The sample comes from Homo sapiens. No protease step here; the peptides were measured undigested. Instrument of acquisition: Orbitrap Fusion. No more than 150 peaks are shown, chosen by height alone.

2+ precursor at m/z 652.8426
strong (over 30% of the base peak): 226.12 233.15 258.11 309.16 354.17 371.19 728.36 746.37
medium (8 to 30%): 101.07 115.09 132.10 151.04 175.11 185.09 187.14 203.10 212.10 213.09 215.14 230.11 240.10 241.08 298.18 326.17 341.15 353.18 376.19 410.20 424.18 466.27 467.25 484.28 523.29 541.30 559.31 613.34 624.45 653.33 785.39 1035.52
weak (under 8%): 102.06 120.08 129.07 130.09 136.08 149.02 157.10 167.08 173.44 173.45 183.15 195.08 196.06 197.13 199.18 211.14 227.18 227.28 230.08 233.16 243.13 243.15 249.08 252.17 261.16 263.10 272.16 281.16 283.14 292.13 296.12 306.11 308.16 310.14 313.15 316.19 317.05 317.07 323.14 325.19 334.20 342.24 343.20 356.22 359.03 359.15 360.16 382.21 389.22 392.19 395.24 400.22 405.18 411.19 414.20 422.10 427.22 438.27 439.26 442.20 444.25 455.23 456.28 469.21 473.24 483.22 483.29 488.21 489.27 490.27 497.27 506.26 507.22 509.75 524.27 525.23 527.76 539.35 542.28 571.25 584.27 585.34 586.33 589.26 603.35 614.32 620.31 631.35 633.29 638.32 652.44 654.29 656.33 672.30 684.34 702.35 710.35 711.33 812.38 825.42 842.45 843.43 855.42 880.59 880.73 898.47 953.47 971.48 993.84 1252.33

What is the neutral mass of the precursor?
Computed: 1303.671 Da. Method: (m/z − 1.00728) × 2.

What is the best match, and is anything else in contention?
QEILFDPQTTI 0.99

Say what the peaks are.
728.36 → b6-H2O+
226.12 → PQ internal
746.37 → b6+
371.19 → b3+
258.11 → b2+
233.15 → y2+
354.17 → b3-NH3+
353.18 → b3-H2O+
541.30 → y5-H2O+
466.27 → b4-H2O+
467.25 → b4-NH3+
240.10 → b2-H2O+
230.11 → a2+
484.28 → b4+
203.10 → TT internal
613.34 → b5-H2O+
185.09 → DP-CO internal
101.07 → a1+
376.19 → LFD internal
132.10 → y1+
241.08 → b2-NH3+
559.31 → y5+
175.11 → TT-CO internal
213.09 → DP internal
215.14 → y2-H2O+
341.15 → DPQ internal
489.27 → ILFD internal
631.35 → b5+
953.47 → b8-H2O+
542.28 → y5-NH3+
227.18 → IL internal
199.18 → IL-CO internal
614.32 → b5-NH3+
442.20 → DPQT internal
334.20 → y3+
120.08 → immonium F
971.48 → b8+
444.25 → y4-H2O+
243.13 → EI internal
233.16 → LF-CO internal
263.10 → FD internal
843.43 → b7+
316.19 → y3-H2O+
825.42 → b7-H2O+
603.35 → a5+
473.24 → LFDP internal
356.22 → EIL internal
261.16 → LF internal
656.33 → y6-H2O+
488.21 → FDPQ internal
360.16 → FDP internal
102.06 → immonium E
343.20 → a3+
456.28 → a4+

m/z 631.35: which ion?
The ion observed at m/z 631.35 is b5+. It represents the first 5 residues (QEILF), charge 1+.

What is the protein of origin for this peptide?
CAP-Gly domain-containing linker protein 3 (CLIP3, Q96DZ5), residues 68 to 78.

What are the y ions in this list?
y1, y2, y3 and y5.

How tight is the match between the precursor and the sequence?
The calculated m/z is 652.8403, so the error is +3.6 ppm.